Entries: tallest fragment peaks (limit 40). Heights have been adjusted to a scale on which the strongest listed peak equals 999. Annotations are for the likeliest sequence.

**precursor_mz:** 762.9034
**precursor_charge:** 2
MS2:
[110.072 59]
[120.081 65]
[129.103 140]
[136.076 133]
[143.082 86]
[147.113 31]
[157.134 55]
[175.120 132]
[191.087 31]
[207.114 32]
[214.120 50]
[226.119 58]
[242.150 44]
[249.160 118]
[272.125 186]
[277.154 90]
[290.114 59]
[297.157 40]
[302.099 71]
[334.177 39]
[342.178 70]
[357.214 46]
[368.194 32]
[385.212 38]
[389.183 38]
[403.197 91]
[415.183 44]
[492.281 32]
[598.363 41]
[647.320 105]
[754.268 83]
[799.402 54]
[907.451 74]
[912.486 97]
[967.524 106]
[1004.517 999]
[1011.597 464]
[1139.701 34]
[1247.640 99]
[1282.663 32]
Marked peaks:
110.072 → H immonium
175.120 → y1
302.099 → b3
415.183 → b4
799.402 → y7
912.486 → y8
Candidate: DGELVVLHDTSLAR
Assignment confidence: 0.85
Elemental formula: C65H109N19O23
Error: -1.4 ppm
Intensity explained: 11%
Bond coverage: 5 of 13
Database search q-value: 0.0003
Neutral mass: 1523.792 Da
Order taken from the database: D1-E3, H8-A13

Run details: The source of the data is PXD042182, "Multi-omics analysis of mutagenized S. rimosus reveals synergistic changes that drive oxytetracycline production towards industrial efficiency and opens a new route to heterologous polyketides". organism=Streptomyces rimosus subsp. rimosus. The sample: material: cells. The protein sample was treated with trypsin for digestion. For these measurements the instrument was Q Exactive HF. These are deconvoluted peaks, so an ion of higher charge, the precursor included, can appear at its 1+ m/z.